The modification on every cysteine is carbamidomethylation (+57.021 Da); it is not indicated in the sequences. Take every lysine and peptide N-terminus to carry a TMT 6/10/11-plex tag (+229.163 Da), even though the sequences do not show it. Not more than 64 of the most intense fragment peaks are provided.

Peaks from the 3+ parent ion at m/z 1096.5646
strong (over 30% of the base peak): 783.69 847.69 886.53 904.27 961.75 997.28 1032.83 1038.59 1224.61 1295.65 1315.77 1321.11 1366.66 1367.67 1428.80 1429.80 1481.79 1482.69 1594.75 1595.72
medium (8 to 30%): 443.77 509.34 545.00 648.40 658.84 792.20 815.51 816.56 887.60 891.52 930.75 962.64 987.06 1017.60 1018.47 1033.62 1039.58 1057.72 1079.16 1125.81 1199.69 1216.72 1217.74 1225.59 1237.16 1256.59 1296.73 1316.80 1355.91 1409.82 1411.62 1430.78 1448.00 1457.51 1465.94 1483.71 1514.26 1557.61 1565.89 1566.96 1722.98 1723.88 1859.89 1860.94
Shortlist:
1. QLTSGVAMAQVLHQIDAAWFNESWLSR, probability 0.99
Mods: only the fixed ones | Chemical formula: C145[13C]4H228N39[15N]O42S | Monoisotopic mass: 3286.6760 Da | Mass error: -1.2 ppm | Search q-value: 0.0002 | Organism: Homo sapiens | Stretches of unproven order: L2-V6, S23-W24
Assigned peaks:
| m/z | ion |
|---|---|
| 443.77 | b7²⁺ |
| 509.34 | b8²⁺ |
| 545.00 | b9²⁺ |
| 648.40 | y5 |
| 783.69 | b13²⁺ |
| 815.51 | b6 |
| 816.56 | b6 iso1 |
| 847.69 | b14²⁺ |
| 886.53 | b7 |
| 887.60 | b7 iso1 |
| 891.52 | y7 |
| 904.27 | b15²⁺ |
| 930.75 | y15²⁺ |
| 961.75 | b16²⁺ |
| 987.06 | y16²⁺ |
| 997.28 | b17²⁺ |
| 1017.60 | b8 |
| 1018.47 | b8 iso1 |
| 1032.83 | b18²⁺ |
| 1038.59 | y8 |
| 1039.58 | y8 iso1 |
| 1125.81 | b19²⁺ |
| 1216.72 | b10 |
| 1217.74 | b10 iso1 |
| 1224.61 | y9 |
| 1225.59 | y9 iso1 |
| 1237.16 | y21²⁺ |
| 1256.59 | b21²⁺ |
| 1295.65 | y10 |
| 1296.73 | y10 iso1 |
| 1315.77 | b11 |
| 1316.80 | b11 iso1 |
| 1321.11 | b22²⁺ |
| 1366.66 | y11 |
| 1367.67 | y11 iso1 |
| 1428.80 | b12 |
| 1429.80 | b12 iso1 |
| 1457.51 | b24²⁺ |
| 1465.94 | y26²⁺ |
| 1481.79 | y12 |
| 1482.69 | y12 iso1 |
| 1514.26 | b25²⁺ |
| 1557.61 | b26²⁺ |
| 1565.89 | b13 |
| 1566.96 | b13 iso1 |
| 1594.75 | y13 |
| 1595.72 | y13 iso1 |
| 1722.98 | y14 |
| 1723.88 | y14 iso1 |
| 1859.89 | y15 |
| 1860.94 | y15 iso1 |

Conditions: The sample under study is from Homo sapiens. Digestion of the proteins employed trypsin. The measurements used Orbitrap Fusion Lumos as the mass spectrometer and CID for fragmentation. MS2 resolution: low (0.5 m/z tolerance).